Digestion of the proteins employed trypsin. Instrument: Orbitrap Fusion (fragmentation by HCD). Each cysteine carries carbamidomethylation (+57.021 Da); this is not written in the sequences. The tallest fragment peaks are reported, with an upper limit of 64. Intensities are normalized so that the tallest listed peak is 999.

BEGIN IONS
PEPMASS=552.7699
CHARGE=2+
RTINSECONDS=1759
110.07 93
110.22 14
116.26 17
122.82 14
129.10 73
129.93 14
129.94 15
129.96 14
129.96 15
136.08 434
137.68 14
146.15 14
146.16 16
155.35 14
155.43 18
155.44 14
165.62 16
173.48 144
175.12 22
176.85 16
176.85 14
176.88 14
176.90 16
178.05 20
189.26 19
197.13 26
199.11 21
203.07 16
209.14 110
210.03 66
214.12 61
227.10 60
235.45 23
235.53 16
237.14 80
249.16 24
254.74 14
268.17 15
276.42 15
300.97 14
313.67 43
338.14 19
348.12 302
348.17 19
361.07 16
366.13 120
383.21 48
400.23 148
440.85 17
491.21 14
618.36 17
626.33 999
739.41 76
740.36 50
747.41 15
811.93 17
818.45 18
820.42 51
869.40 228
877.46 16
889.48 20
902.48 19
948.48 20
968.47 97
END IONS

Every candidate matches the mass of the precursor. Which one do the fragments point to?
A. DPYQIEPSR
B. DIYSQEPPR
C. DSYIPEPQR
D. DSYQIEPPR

It's C: DSYIPEPQR.

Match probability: 0.98
What each peak is: y1+ = 175.12, y3+ = 400.23, y5+ = 626.33, y5++ = 313.67, y6+ = 739.41, y7+ = 902.48, b2+ = 203.07, b3+ = 366.13, y3-NH3+ = 383.21, b3-H2O+ = 348.12, a3+ = 338.14, PE-CO internal = 199.11, PE internal = 227.10, imm(Y) = 136.08